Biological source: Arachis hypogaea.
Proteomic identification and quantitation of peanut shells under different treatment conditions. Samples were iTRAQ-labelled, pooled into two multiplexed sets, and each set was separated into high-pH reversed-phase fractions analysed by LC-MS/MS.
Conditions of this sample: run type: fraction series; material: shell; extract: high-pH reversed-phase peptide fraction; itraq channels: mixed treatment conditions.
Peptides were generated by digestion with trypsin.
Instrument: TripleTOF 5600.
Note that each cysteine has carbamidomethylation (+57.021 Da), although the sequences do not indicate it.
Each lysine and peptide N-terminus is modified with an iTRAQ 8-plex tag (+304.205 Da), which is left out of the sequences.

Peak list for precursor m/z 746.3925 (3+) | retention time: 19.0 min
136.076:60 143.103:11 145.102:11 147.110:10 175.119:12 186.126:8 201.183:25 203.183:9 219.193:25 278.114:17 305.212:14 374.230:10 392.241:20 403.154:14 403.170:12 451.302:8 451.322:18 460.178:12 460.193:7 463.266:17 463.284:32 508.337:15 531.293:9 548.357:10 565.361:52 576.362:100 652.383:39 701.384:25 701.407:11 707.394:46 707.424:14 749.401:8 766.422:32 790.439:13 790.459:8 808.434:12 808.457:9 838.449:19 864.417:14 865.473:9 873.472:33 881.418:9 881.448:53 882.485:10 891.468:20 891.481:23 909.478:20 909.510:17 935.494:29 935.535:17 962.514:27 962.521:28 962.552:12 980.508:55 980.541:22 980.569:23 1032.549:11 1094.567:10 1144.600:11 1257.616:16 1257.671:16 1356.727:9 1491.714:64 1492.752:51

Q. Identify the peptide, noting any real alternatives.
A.
#1 SALMTTAYNVDNSGGK (high)

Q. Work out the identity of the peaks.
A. 136.076 = Imm-Y, 278.114 = int(YN), 305.212 = intact tag, 392.241 = b1, 451.322 = y1, 463.284 = b2, 508.337 = y2, 565.361 = y3, 576.362 = b3, 652.383 = y4, 707.394 = b4, 749.401 = y5-NH3, 766.422 = y5, 790.439 = b5-H2O, 808.457 = b5, 864.417 = y6-NH3, 881.448 = y6, 891.481 = b6-H2O, 909.510 = b6, 962.514 = y7-H2O, 962.521 = b7-H2O, 980.541 = b7, 1094.567 = y8, 1257.616 = y9, 1356.727 = b10

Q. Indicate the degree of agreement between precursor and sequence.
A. The error is -2.8 ppm relative to the theoretical m/z of 746.3946.